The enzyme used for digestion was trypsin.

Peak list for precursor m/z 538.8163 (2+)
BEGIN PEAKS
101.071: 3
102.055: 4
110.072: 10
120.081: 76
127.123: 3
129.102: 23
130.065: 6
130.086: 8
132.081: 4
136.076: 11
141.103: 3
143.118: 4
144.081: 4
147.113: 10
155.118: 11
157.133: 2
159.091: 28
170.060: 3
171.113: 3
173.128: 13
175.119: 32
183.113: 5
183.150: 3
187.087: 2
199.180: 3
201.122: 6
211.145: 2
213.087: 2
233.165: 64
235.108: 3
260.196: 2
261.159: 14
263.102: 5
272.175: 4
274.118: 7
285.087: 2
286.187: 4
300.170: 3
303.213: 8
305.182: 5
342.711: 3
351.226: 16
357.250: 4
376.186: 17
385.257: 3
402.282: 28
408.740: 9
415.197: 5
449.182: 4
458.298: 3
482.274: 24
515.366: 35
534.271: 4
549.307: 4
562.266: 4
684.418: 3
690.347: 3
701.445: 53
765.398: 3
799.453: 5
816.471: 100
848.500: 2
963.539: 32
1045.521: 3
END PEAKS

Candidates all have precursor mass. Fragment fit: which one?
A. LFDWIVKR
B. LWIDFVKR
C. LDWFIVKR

A (LFDWIVKR). Match counts for b and y ions: 13 for A, 6 for B and 9 for C.

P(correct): 99%
What each peak is:
m/z 175.119: y1
m/z 303.213: y2
m/z 402.282: y3
m/z 515.366: y4
m/z 701.445: y5
m/z 351.226: y5++
m/z 816.471: y6
m/z 408.740: y6++
m/z 963.539: y7
m/z 482.274: y7++
m/z 261.159: b2
m/z 376.186: b3
m/z 562.266: b4
m/z 286.187: y2-NH3
m/z 385.257: y3-NH3
m/z 684.418: y5-NH3
m/z 342.711: y5-NH3++
m/z 799.453: y6-NH3
m/z 233.165: a2
m/z 534.271: a4
m/z 235.108: internal FD-CO
m/z 263.102: internal FD
m/z 272.175: internal WI-CO
m/z 300.170: internal WI
m/z 415.197: internal DWI
m/z 449.182: internal FDW
m/z 120.081: F immonium
m/z 159.091: W immonium